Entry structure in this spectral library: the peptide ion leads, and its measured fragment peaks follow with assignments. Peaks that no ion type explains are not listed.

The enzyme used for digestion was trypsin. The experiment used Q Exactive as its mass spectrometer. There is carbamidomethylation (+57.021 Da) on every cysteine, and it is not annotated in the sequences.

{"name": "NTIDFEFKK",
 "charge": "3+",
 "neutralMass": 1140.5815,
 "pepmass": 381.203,
 "mz": [101.108, 102.055, 120.081, 129.102, 130.086, 147.113, 188.103, 198.087, 211.642, 216.098, 257.197, 275.207, 349.697, 392.146, 407.211, 422.276, 533.308, 551.319, 813.413],
 "RelativeIntensity": [3.2, 15.1, 87.9, 100.0, 16.5, 19.9, 6.9, 3.2, 7.8, 5.2, 3.8, 11.3, 4.4, 6.5, 4.2, 11.6, 4.0, 9.0, 6.5],
 "ann": ["immonium K", "immonium E", "immonium F", "y1-H2O", "y1-NH3", "y1", "a2", "b2-H2O", "y3++", "b2", "y2-H2O", "y2", "y5++", "DFE internal", "y6++", "y3", "y4-H2O", "y4", "y6"]}
Estimated probability: 99%

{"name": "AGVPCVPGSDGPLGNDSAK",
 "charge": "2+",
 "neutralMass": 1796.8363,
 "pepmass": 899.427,
 "mz": [129.102, 130.086, 133.043, 147.113, 228.134, 305.182, 357.140, 357.159, 457.223, 485.218, 591.274, 607.786, 801.408, 858.432, 1117.521, 1196.551, 1214.565, 1313.628],
 "RelativeIntensity": [8.3, 4.2, 4.1, 10.9, 10.2, 7.7, 11.1, 60.1, 10.6, 17.1, 23.6, 13.6, 10.1, 53.9, 12.1, 10.0, 100.0, 7.4],
 "ann": ["y1-H2O", "y1-NH3", "immonium C(cam)", "y1", "b3", "y3", "PGSD internal", "VPC internal", "a5", "b5", "y6", "y13++", "y8", "y9", "y12", "y13-H2O", "y13", "y14"]}
Estimated probability: 99%

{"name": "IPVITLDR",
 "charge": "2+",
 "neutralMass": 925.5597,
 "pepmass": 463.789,
 "mz": [112.087, 158.093, 169.134, 175.119, 183.150, 185.165, 187.144, 197.129, 211.144, 213.160, 215.139, 273.120, 290.146, 296.197, 310.213, 314.207, 330.166, 386.204, 403.231, 407.246, 411.262, 487.251, 504.278, 599.351, 600.338, 617.362, 716.431, 813.483],
 "RelativeIntensity": [3.4, 5.7, 100.0, 50.9, 13.0, 6.1, 7.3, 51.2, 14.6, 3.7, 7.7, 12.3, 2.8, 1.9, 10.2, 3.9, 3.1, 6.3, 6.7, 6.1, 2.8, 3.7, 36.1, 4.1, 2.0, 84.3, 44.5, 21.0],
 "ann": ["immonium R-NH3", "y1-NH3", "PV-CO internal", "y1", "a2", "VI-CO internal", "IT-CO internal", "PV internal", "b2", "VI internal", "IT internal", "y2-NH3", "y2", "VIT-H2O internal", "b3", "VIT internal", "TLD internal", "y3-NH3", "y3", "y7++", "PVIT internal", "y4-NH3", "y4", "y5-H2O", "y5-NH3", "y5", "y6", "y7"]}
Estimated probability: 99%